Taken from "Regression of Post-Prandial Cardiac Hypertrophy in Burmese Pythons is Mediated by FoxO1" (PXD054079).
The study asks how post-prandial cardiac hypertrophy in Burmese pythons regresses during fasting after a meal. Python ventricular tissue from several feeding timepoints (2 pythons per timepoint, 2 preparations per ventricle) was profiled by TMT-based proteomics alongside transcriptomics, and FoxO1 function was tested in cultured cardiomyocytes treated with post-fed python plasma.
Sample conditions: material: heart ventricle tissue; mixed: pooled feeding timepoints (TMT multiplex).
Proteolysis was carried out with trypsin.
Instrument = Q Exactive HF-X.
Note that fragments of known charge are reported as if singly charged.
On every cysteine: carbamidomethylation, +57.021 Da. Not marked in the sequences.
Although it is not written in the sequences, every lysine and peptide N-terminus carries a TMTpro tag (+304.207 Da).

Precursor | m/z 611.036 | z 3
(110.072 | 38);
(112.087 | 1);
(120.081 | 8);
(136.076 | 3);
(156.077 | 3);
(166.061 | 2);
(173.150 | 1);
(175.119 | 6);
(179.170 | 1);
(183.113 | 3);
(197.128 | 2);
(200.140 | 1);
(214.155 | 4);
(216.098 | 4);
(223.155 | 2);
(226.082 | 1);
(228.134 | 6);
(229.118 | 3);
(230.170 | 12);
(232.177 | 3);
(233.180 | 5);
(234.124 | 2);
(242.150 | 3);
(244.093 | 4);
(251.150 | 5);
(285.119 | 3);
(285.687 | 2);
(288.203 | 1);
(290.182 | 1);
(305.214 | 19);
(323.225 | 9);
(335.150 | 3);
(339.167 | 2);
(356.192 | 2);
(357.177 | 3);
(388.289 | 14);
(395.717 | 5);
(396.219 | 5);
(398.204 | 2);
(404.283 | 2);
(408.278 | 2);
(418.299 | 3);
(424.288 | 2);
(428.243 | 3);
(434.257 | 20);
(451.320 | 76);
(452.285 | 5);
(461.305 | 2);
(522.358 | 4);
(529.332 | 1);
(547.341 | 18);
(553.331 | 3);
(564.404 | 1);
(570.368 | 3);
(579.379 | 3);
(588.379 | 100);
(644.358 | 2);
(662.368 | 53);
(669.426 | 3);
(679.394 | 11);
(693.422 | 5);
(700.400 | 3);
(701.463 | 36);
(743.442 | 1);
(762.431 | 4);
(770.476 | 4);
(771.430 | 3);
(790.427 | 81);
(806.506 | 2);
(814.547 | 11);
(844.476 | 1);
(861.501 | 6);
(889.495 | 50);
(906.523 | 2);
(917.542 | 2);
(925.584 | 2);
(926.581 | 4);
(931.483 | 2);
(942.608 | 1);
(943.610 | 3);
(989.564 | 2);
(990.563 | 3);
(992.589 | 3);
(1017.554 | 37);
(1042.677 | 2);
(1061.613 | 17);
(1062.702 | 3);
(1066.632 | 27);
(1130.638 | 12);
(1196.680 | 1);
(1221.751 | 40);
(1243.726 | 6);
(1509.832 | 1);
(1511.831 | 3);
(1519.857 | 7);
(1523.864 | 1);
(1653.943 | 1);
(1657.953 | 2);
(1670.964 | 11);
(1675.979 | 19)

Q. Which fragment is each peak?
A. 451.320 (y1 +K) | 588.379 (y2 +H) | 701.463 (y3 +L) | 814.547 (y4 +I) | 942.608 (y5 +Q) | 434.257 (b1 +E) | 547.341 (b2 +L) | 662.368 (b3 +D) | 790.427 (b4 +Q) | 889.495 (b5 +V) | 1017.554 (b6 +Q) | 1130.638 (b7 +I) | 1243.726 (b8 +L) | 570.368 (y2-H2O) | 925.584 (y5-NH3) | 529.332 (b2-H2O) | 644.358 (b3-H2O) | 762.431 (a4) | 861.501 (a5) | 989.564 (a6) | 200.140 (int(QV-CO)) | 214.155 (int(QI-CO)) | 216.098 (int(DQ-CO)) | 223.155 (int(LH-CO)) | 228.134 (int(QV)) | 229.118 (int(LD)) | 242.150 (int(QI)) | 244.093 (int(DQ)) | 251.150 (int(LH)) | 356.192 (int(QVQ)) | 357.177 (int(LDQ)) | 110.072 (imm(H)) | 305.214 (tag ion)

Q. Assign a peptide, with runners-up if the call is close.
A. ELDQVQILHK [99%]

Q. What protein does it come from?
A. Arginyl-tRNA--protein transferase 1-like (LOC103057216, A0A9F5IW05), residues 83 to 92.

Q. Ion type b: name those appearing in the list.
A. b1, b2, b3, b4, b5, b6, b7 and b8.

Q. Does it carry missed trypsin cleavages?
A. No missed sites.